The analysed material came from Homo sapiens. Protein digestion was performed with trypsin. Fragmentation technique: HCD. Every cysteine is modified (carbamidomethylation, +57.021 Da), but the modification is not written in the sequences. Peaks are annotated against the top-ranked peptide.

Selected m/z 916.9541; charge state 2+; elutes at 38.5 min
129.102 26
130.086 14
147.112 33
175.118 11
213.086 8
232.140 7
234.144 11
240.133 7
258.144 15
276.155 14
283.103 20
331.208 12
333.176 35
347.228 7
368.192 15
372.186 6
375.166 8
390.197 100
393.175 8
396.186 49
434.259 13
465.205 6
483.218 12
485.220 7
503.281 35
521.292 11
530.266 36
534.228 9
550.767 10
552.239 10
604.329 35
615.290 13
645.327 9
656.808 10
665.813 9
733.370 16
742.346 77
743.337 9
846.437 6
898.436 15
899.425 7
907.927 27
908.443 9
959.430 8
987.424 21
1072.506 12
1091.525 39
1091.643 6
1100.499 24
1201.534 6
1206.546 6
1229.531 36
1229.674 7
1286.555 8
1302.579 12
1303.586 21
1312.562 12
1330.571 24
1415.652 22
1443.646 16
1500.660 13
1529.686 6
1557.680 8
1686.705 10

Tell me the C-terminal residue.
K, that is, lysine.

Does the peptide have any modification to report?
Yes, the following: deamidation on N7.

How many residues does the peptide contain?
Peptide length = 18 residues.

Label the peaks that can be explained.
y1 +K (147.112); y2 +E (276.155); y3 +G (333.176); y4 +G (390.197); y5 +L (503.281); y6 +T (604.329); y7 +E (733.370); b5 (530.266); b7 +PN[Deamidated] (742.346); b11++ (550.767); b12++ +E (615.290); b13++ +T (665.813); y1-H2O (129.102); y1-NH3 (130.086); y2-H2O (258.144); y4-H2O (372.186); b10-H2O++ (485.220); b13-H2O++ (656.808); precursor-NH3++ (908.443); internal PN[Deamidated] (213.086)

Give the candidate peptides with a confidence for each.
{"ASQSRPN[Deamidated]SSALETLGGEK": "98%"}

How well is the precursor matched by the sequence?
+1.3 ppm, based on a calculated m/z of 916.9529.

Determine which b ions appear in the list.
b5, b7, b11, b12 and b13.